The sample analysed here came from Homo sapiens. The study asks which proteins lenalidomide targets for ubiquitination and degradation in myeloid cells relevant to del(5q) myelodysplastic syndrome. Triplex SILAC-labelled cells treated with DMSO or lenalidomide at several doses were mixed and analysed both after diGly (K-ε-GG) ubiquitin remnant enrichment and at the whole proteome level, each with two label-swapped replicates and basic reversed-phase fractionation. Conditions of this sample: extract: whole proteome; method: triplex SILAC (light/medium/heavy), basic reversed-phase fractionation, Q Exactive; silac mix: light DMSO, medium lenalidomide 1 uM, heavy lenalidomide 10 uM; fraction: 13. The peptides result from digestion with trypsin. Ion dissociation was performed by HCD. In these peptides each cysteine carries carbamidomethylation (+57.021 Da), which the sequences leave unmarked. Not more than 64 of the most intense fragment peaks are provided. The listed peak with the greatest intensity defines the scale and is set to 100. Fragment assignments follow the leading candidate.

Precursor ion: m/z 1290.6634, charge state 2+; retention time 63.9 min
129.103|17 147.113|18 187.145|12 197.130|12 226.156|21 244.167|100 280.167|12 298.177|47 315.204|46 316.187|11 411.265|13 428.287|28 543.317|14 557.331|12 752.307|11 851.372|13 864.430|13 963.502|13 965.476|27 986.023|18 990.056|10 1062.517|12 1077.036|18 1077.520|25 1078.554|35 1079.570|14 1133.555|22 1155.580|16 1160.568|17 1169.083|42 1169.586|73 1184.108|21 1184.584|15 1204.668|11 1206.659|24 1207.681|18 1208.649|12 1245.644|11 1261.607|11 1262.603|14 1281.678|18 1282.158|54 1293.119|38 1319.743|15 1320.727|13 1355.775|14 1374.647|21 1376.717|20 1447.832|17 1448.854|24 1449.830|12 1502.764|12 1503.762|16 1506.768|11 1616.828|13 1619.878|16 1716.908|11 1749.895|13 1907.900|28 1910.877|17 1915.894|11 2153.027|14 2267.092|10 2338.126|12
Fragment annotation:
mz,ion
147.113,y1 +K
244.167,y2 +P
315.204,y3 +A
428.287,y4 +L
557.331,y5 +E
864.430,y7 +CF
965.476,y8 +T
1078.554,y9 +L
1206.659,y10 +K
1319.743,y11 +L
1447.832,y12 +K
1619.878,y14 +GD
316.187,b3 +LTT
543.317,b5 +IN
1374.647,b12
1502.764,b13 +K
1716.908,b15 +LT
2153.027,b18 +CFE
1077.036,b18^2
1133.555,b19^2 +L
1169.083,b20^2 +A
129.103,y1-18
226.156,y2-18
197.130,b2-18
298.177,b3-18
411.265,b4-18
1160.568,b20-17^2
187.145,a2
1282.158,parent-17^2
1169.586,b20^2 iso1
1503.762,b13 iso1
Possible identities:
- LTTINCEEGDKLKLTCFELAPK (99%)
Modifications: only the fixed ones | Formula: C112H186N28O37S2 | Calculated monoisotopic mass: 2579.2975 Da | Mass error: +5.7 ppm | Bonds covered: 14 of 21 | Protein: Gamma-interferon-inducible protein 16 (IFI16, Q16666) | Residues: 722-743 | Neutral mass: 2579.312 Da